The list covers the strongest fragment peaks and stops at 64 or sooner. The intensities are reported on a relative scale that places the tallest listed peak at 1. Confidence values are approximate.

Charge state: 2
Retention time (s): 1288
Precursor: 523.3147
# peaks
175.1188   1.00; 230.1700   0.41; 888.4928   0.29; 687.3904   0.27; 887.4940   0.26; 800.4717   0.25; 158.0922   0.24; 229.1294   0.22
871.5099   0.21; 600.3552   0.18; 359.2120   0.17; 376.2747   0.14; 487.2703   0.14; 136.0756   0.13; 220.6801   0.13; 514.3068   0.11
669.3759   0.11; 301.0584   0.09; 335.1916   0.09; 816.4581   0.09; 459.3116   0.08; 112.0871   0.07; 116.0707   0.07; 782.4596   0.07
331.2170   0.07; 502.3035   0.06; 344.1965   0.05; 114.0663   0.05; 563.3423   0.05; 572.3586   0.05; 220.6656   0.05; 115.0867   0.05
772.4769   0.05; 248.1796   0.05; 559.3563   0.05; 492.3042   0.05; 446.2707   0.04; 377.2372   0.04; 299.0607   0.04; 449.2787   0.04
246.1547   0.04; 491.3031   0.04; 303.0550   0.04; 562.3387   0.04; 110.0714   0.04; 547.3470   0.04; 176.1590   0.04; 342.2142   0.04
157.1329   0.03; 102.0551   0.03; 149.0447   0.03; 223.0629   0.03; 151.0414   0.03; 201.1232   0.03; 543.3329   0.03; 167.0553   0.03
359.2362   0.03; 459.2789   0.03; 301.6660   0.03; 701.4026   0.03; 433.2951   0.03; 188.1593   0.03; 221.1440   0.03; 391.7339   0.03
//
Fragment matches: 175.1188 = y1+ +R, 246.1547 = y2+ +A, 359.2362 = y3+ +L, 446.2707 = y4+ +S, 559.3563 = y5+ +L, 359.2120 = b1+ +[+229.1629]-E, 487.2703 = b2+ +Q, 600.3552 = b3+ +L, 687.3904 = b4+ +S, 800.4717 = b5+ +L, 871.5099 = b6+ +A, 158.0922 = y1-NH3+, 229.1294 = y2-NH3+, 342.2142 = y3-NH3+, 669.3759 = b4-H2O+, 782.4596 = b5-H2O+, 331.2170 = a1+, 459.2789 = a2+, 572.3586 = a3+, 772.4769 = a5+, 514.3068 = p-H2O++, 201.1232 = int(LS), 102.0551 = imm. E, 112.0871 = imm. R-NH3, 230.1700 = cleaved tag
Peptide candidates:
#1 [+229.1629]-EQLSLAR - very strong, 99%
Modified residues: a TMT 6/10/11-plex tag on the N-terminus
Molecular formula: C42[13C]4H81N12[15N]O14
Theoretical neutral mass: 1044.6130 Da
Explained intensity: 61%
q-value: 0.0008
Neutral mass: 1044.615 Da
Stretches of unproven order: none

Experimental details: Derived from Oceanidesulfovibrio marinus. The sample: run type: fraction series; strain: CS1; material: cells. The peptides result from digestion with trypsin. Which instrument and fragmentation? Q Exactive Plus and HCD.